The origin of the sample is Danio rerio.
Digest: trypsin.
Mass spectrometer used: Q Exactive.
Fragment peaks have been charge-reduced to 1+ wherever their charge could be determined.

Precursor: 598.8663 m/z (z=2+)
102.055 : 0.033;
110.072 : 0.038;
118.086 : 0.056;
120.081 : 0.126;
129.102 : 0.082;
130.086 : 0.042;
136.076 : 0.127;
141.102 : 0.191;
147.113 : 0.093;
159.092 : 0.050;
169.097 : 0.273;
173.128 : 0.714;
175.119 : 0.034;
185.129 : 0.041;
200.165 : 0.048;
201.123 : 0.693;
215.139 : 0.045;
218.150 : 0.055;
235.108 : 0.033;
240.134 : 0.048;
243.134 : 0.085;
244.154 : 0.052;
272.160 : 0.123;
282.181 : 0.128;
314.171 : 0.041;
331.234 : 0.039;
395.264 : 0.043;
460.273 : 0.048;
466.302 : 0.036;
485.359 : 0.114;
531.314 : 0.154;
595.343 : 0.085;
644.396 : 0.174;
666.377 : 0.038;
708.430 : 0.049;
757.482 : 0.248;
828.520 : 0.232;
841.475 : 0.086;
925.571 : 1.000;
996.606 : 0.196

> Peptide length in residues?
Residue count: 12.

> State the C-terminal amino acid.
The residue is lysine (K).

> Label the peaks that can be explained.
147.113: y1; 218.150: y2; 331.234: y3; 460.273: y4; 531.314: y5; 644.396: y6; 757.482: y7; 828.520: y8; 925.571: y9; 996.606: y10; 201.123: b2; 272.160: b3; 129.102: y1-H2O; 130.086: y1-NH3; 173.128: a2; 141.102: internal-AP-CO; 169.097: internal-AP; 185.129: internal-LA; 215.139: internal-EL-CO; 240.134: internal-APA; 243.134: internal-EL; 282.181: internal-LAP; 314.171: internal-LAE; 395.264: internal-PALL; 466.302: internal-PALLA; 595.343: internal-PALLAE; 102.055: immonium E

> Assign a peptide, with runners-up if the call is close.
1) SLAPALLAELAK | 99%

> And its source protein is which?
Zinc finger protein 638 isoform X1 (znf638, A0AC58G3M4), residues 707 to 718.

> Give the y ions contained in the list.
y1, y2, y3, y4, y5, y6, y7, y8, y9 and y10.

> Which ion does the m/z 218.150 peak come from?
m/z 218.150 is assigned as y2, that is, the last 2 residues (AK), charge 1+.